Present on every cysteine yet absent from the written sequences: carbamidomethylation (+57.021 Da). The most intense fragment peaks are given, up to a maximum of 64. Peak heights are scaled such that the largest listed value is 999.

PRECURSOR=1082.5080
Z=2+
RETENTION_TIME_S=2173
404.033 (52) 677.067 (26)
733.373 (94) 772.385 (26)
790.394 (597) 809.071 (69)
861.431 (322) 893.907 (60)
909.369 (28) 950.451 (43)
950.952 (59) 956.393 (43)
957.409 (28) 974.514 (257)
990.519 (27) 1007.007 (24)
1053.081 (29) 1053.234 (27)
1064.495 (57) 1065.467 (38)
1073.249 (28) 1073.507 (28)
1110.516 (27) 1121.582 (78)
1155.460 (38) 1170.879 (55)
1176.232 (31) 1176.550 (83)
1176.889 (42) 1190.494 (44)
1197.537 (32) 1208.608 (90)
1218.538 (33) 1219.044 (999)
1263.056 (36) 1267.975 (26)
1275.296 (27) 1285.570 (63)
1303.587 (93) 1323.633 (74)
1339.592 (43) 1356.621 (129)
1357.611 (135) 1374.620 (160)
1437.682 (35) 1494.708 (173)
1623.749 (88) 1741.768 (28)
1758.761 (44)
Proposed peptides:
* YTLYEGNDSFLAGPTEATSK (0.99)
Modified residues: none
Molecular formula: C96H142N22O35
Error: +0.3 ppm
Matched intensity: 55%
Bonds covered: 12 of 19
Taxon: Staphylococcus aureus
Measured neutral mass: 2163.001 Da
Assignments: {"y(7)": 733.373, "y(8)": 790.394, "y(9)": 861.431, "y(10)": 974.514, "y(11)": 1121.582, "y(12)": 1208.608, "y(13)": 1323.633, "y(14)": 1437.682, "y(15)": 1494.708, "y(16)": 1623.749, "y(17)^2": 893.907, "y(18)^2": 950.451, "b(8)": 956.393, "b(10)": 1190.494, "b(11)": 1303.587, "b(12)": 1374.620, "y(8)-H2O": 772.385, "b(11)-H2O": 1285.570, "b(12)-H2O": 1356.621, "b(16)-NH3": 1741.768, "parent-H2O^2": 1073.507, "y(18)^2 M+1": 950.952}

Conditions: Taxon: Staphylococcus aureus. Cleaved with trypsin. Instrument: LTQ Orbitrap, CID.